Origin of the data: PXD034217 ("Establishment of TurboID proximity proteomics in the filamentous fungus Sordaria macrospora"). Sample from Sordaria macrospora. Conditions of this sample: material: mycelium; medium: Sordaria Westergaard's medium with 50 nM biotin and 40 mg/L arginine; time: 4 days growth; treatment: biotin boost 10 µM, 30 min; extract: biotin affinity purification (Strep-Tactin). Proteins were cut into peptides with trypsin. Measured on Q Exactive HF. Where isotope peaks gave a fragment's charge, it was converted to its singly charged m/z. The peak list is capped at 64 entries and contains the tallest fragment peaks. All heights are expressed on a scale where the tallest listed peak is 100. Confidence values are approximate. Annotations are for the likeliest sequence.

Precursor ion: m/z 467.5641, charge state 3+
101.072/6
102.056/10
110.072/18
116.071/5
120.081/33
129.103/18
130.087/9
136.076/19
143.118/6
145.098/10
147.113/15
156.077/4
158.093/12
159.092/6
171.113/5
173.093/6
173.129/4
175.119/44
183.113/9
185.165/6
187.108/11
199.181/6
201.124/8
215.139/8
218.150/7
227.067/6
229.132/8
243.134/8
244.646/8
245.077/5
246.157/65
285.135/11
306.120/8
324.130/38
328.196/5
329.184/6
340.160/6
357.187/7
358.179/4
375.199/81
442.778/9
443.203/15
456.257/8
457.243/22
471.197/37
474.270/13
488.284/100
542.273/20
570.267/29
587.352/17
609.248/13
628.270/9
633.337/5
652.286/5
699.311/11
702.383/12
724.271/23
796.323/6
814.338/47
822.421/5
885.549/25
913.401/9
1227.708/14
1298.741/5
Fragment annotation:
- 102.06: imm(E)
- 110.07: imm(H)
- 120.08: imm(F)
- 158.09: y1-NH3
- 175.12: y1
- 215.14: int(LE-CO)
- 227.07: int(ED-H2O)
- 229.13: y2-NH3
- 243.13: int(LE)
- 244.65: y4++
- 245.08: int(ED)
- 246.16: y2
- 285.14: int(HF)
- 306.12: b3-H2O
- 324.13: b3
- 357.19: y3-H2O
- 375.20: y3
- 443.20: a4
- 471.20: b4
- 488.28: y4
- 542.27: a5
- 570.27: b5
- 587.35: y5
- 699.31: b6
- 702.38: y6
- 796.32: b7-H2O
- 814.34: b7
- 913.40: b8
Candidates, best first:
#1 ADHFVEDVLEAR, secure
Elemental formula: C61H93N17O21 | Theoretical neutral mass: 1399.6732 Da | Precursor mass error: -1.9 ppm | Cleavages seen: 9 of 11 | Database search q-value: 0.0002 | From protein: glycine--tRNA ligase (SMACR_08842, A0A8S8ZGD1) | Position in protein: 178-189 | Species: Sordaria macrospora | Observed mass: 1399.670 Da | Residues the ladder does not order: A1-H3